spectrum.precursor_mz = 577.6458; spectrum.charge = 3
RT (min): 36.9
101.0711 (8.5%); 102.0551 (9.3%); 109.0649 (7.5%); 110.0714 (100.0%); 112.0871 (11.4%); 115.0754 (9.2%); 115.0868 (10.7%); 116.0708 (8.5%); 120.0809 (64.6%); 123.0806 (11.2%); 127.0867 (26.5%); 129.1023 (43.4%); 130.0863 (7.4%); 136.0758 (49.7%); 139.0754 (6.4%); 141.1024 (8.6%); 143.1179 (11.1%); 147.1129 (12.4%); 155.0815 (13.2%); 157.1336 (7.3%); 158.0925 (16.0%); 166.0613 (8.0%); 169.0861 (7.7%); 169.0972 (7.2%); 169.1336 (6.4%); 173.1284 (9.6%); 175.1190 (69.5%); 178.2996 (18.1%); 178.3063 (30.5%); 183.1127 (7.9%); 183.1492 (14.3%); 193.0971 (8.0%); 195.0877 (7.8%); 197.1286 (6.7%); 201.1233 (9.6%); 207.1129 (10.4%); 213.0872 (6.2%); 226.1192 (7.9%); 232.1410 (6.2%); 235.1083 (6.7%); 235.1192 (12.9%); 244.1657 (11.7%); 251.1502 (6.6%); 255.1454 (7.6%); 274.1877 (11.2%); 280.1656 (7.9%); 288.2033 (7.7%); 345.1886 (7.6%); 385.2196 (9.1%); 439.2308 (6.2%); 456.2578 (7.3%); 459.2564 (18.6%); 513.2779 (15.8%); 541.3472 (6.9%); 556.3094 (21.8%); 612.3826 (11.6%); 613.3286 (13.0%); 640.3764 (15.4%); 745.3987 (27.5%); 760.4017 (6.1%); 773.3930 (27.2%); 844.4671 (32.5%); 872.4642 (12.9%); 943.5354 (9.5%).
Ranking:
  TSRPAPYVVFGPPGTGK [99%]
Precursor mass error: +0.2 ppm
Explained intensity: 37%
Bond coverage: 9 of 16
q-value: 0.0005
Organism: Scylla paramamosain
Measured neutral mass: 1729.916 Da
Peaks accounted for: 112.0871 [imm(R-NH3)], 120.0809 [imm(F)], 129.1023 [y1-H2O], 130.0863 [y1-NH3], 136.0758 [imm(Y)], 147.1129 [y1], 345.1886 [b3], 459.2564 [y5], 513.2779 [b5], 556.3094 [y6], 613.3286 [y7], 745.3987 [a7], 760.4017 [y8], 773.3930 [b7], 844.4671 [a8], 872.4642 [b8]

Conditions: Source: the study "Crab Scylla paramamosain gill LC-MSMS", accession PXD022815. The sample was obtained from Scylla paramamosain. The peptides result from digestion with trypsin. The instrument was Orbitrap Fusion Lumos, and the fragmentation method was HCD.